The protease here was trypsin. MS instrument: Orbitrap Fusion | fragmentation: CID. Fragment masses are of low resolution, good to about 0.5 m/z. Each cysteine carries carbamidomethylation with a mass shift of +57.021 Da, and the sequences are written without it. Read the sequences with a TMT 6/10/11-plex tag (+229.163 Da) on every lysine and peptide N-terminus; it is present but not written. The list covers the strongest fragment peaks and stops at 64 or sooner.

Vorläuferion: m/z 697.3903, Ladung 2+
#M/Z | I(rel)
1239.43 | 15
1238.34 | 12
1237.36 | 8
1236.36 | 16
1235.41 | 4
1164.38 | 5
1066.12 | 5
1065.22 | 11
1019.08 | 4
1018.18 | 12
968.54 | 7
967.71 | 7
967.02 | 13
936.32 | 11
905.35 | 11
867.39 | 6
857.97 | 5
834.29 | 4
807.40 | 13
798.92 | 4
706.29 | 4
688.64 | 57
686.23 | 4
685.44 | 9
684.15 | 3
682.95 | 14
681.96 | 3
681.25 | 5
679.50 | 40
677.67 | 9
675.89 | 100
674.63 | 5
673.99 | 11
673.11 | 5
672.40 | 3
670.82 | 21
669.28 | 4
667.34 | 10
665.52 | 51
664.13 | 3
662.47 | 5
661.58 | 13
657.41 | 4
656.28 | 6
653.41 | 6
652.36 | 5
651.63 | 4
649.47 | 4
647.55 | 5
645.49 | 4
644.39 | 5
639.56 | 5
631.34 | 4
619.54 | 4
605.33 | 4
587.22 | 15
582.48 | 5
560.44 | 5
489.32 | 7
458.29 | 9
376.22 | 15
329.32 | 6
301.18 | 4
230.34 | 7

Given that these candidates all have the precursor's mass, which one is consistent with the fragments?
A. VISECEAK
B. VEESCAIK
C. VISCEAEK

Pick B, VEESCAIK. How many b and y ions match? 4 for A, 13 for B and 4 for C.

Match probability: 0.99
Explained peaks: 376.22: y1, 489.32: y2, 560.44: y3, 807.40: y5, 936.32: y6, 1065.22: y7, 329.32: b1, 458.29: b2, 587.22: b3, 834.29: b5, 905.35: b6, 1018.18: b7, 656.28: b4-H2O, 301.18: a1, 688.64: p-H2O++, 1019.08: b7 iso1, 1066.12: y7 iso1